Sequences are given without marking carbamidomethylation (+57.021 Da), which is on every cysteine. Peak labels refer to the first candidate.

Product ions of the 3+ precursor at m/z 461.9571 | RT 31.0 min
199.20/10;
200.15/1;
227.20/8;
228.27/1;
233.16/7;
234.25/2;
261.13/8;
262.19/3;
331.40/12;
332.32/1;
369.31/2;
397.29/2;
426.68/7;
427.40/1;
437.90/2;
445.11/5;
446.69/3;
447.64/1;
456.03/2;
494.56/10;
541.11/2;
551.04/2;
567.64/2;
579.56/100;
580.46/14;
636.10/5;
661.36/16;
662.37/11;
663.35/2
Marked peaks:
* 437.90 = y7++
* 494.56 = y8++
* 579.56 = y10++
* 636.10 = y11++
* 227.20 = b2
* 199.20 = a2
* 456.03 = prec-H2O+++
Plausible peptides:
  LIGIILDETLKR [90%]
Mods: none; Chemical formula: C63H114N16O18; Monoisotopic mass: 1382.8497 Da; Precursor mass error: -0.2 ppm; Explained intensity: 56%

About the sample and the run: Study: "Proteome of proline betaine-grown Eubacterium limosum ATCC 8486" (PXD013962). This one is from Eubacterium limosum. The sample was digested using trypsin. Spectra were acquired on Orbitrap Fusion. Low-resolution MS/MS; allow 0.5 m/z on fragment masses.